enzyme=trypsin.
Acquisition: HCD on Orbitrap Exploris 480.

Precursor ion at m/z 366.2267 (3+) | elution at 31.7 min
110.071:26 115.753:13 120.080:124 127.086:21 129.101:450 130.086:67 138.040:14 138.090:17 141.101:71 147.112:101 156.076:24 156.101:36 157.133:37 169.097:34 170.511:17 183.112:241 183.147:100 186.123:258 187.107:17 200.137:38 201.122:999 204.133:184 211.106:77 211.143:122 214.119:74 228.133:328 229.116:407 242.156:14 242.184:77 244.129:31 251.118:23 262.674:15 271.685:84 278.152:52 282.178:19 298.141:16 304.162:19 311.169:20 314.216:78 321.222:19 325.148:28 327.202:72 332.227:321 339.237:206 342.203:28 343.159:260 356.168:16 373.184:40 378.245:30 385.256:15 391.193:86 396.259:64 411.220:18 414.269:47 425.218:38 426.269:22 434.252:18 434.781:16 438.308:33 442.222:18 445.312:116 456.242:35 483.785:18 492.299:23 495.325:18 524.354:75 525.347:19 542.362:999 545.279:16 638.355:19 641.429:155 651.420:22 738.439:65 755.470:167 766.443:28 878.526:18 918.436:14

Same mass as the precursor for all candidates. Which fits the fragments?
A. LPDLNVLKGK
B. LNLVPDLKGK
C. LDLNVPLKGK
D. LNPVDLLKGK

Which one? C, LDLNVPLKGK.

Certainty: high, 99%
Marked peaks: 147.112 y1; 204.133 y2; 332.227 y3; 445.312 y4; 542.362 y5; 271.685 y5^2+; 641.429 y6; 321.222 y6^2+; 755.470 y7; 378.245 y7^2+; 434.781 y8^2+; 492.299 y9^2+; 229.116 b2; 342.203 b3; 456.242 b4; 129.101 y1-H2O; 130.086 y1-NH3; 186.123 y2-H2O; 187.107 y2-NH3; 314.216 y3-H2O; 738.439 y7-NH3; 426.269 y8-NH3^2+; 483.785 y9-NH3^2+; 211.106 b2-H2O; 201.122 a2; 183.147 int. PL-CO; 200.137 int. LN-CO; 211.143 int. PL; 214.119 int. NV; 228.133 int. LN; 242.184 int. LK; 311.169 int. NVP; 327.202 int. LNV; 339.237 int. PLK; 343.159 int. DLN; 396.259 int. PLKG; 438.308 int. VPLK